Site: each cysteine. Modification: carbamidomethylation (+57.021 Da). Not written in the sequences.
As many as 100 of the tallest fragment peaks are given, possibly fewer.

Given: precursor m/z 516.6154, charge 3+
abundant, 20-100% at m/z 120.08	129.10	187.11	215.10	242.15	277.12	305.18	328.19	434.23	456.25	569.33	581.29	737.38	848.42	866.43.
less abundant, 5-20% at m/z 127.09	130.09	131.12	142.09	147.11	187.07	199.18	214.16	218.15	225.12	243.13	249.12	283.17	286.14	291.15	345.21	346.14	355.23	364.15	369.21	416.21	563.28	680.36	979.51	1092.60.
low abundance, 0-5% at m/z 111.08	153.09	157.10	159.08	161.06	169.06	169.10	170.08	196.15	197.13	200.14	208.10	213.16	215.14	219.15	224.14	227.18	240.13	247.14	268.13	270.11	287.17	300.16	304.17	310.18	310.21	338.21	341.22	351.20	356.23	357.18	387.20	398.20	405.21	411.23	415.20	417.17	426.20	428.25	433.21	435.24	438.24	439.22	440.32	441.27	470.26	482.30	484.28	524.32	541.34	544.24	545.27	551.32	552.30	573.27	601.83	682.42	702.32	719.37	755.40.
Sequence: DVLQIIEGVFESAK
Est. probability: 0.99
Mods: none | Formula: C70H114N16O23 | Calculated mass: 1546.8243 Da | Error: +0.1 ppm | Backbone bonds with an ion: 12 of 13 | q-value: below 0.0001 | From protein: Oxidoreductase (FUG_LOCUS511796, A0A4U9EPK0) | Residues: 341-354 | Taxon: Gibberella zeae | Neutral mass: 1546.824 Da
Assigned peaks: 187.11 a2+, 242.15 LQ internal, 581.29 y5+, 866.43 y8+, 737.38 y7+, 215.10 b2+, 456.25 b4+, 305.18 y3+, 328.19 b3+, 120.08 imm(F), 434.23 y4+, 569.33 b5+, 277.12 FE internal, 848.42 y8-H2O+, 129.10 y1-H2O+, 979.51 y9+, 355.23 LQI internal, 147.11 y1+, 416.21 y4-H2O+, 1092.60 y10+, 218.15 y2+, 680.36 y6+, 214.16 LQ-CO internal, 364.15 FES internal, 225.12 IE-H2O internal, 199.18 II-CO internal, 346.14 FES-H2O internal, 249.12 FE-CO internal, 291.15 y5++, 130.09 y1-NH3+, 286.14 EGV internal, 563.28 y5-H2O+, 243.13 IE internal, 187.07 EG internal, 552.30 b5-NH3+, 439.22 b4-NH3+, 541.34 a5+, 300.16 IEG internal, 433.21 EGVF internal, 227.18 II internal, 304.17 GVF internal, 601.83 y11-H2O++, 682.42 b6+, 341.22 VLQ internal, 287.17 y3-H2O+, 219.15 VF-CO internal, 169.06 EG-H2O internal, 310.18 b3-H2O+, 215.14 IE-CO internal, 428.25 a4+, 200.14 y2-H2O+, 157.10 GV internal, 719.37 y7-H2O+, 551.32 b5-H2O+, 438.24 b4-H2O+, 159.08 SA internal, 247.14 VF internal, 484.28 QIIE internal, 268.13 EGV-H2O internal, 213.16 VL internal

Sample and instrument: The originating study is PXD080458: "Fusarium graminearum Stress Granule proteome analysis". Sample source (organism): Fusarium graminearum. Sample details: extract: stress granule-enriched fraction. Protein cleavage by trypsin. The measurements were made on Q Exactive.